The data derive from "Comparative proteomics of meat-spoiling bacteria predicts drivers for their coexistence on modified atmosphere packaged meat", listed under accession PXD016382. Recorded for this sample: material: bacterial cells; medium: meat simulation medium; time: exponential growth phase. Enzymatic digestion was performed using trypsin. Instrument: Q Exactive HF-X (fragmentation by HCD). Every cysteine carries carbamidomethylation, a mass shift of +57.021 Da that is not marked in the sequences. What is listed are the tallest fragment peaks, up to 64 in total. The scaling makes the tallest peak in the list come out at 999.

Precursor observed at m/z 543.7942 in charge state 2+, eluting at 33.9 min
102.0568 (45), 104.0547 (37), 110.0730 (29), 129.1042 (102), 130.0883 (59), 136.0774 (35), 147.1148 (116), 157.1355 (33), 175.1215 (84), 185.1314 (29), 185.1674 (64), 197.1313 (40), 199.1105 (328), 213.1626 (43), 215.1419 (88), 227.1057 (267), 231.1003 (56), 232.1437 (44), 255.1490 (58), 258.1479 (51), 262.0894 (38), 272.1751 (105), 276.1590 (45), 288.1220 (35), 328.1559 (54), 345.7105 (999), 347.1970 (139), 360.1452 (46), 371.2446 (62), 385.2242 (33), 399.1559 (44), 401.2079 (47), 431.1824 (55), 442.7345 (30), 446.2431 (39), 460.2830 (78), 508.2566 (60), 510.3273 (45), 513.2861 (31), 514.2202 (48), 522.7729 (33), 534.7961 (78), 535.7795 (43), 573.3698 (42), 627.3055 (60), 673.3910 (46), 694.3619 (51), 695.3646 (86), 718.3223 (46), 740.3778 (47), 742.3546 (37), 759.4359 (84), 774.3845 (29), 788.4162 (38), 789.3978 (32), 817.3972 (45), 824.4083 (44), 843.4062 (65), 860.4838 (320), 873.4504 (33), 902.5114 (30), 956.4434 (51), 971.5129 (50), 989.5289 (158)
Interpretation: PETGEILAEK (prob. 50%); or PETGEIIAEK (prob. 50%)
The sequence fits with Ile and with Leu.
Annotation (first sequence):
102.06 imm(E)
129.10 y1-H2O
130.09 y1-NH3
147.11 y1
199.11 a2
227.11 b2
258.15 y2-H2O
276.16 y2
288.12 int. ETG
328.16 b3
347.20 y3
401.21 int. TGEI
460.28 y4
514.22 b5
573.37 y5
627.31 b6
759.44 y7
860.48 y8
971.51 y9-H2O
989.53 y9